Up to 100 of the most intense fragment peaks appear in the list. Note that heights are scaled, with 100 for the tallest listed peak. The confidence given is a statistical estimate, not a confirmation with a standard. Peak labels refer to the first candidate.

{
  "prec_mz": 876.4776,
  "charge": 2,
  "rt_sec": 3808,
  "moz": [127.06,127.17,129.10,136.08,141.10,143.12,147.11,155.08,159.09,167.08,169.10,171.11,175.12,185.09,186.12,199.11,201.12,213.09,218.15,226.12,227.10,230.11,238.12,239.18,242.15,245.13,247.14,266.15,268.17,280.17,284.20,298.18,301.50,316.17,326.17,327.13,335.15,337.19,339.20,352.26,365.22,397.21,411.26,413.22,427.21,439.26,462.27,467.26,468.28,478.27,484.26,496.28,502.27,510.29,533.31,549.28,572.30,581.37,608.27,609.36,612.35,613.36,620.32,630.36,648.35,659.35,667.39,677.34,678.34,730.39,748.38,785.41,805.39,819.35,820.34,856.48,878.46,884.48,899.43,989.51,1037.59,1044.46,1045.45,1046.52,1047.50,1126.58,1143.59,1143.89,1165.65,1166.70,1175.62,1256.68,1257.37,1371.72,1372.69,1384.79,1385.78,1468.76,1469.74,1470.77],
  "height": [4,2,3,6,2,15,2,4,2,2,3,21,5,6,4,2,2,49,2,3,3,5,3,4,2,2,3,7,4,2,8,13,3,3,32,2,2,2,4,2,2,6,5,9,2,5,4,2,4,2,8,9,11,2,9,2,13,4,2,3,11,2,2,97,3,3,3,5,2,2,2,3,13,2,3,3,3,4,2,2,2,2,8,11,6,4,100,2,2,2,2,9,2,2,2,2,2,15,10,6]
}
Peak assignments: 175.12 [y1], 549.28 [y4], 620.32 [y5], 677.34 [y6], 748.38 [y7], 805.39 [y8], 989.51 [y10], 1143.59 [y12], 572.30 [y12 2+], 1256.68 [y13], 1371.72 [y14], 1468.76 [y15], 171.11 [b2], 284.20 [b3], 496.28 [b5], 609.36 [b6], 245.13 [y2-NH3], 1126.58 [y12-NH3], 478.27 [b5-H2O], 143.12 [a2], 468.28 [a5], 581.37 [a6], 242.15 [int. GLA], 268.17 [int. IPG], 326.17 [int. LPD], 339.20 [int. PGLA], 467.26 [int. PGLAGA], 159.09 [immonium W]
First choice: AVLPDIPGLAGAGAWTSR
How sure: very high, 99%
Mods: none
Chemical formula: C79H126N22O23
Calculated mass: 1750.9366 Da
Precursor mass error: +2.3 ppm
Matched intensity: 41%
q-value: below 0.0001
Protein: NAD(P)/FAD-dependent oxidoreductase (OGH68_33870, A0ABY6IGE3)
Position in protein: 150-167
Order taken from the database: A1-V2, P7-G8, L9-A10, W15-S17

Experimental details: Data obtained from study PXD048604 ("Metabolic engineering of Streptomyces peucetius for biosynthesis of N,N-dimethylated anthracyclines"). The origin of the sample is Streptomyces peucetius subsp. caesius. Enzyme: trypsin. Tandem mass spectra were obtained on Q Exactive HF by means of HCD fragmentation.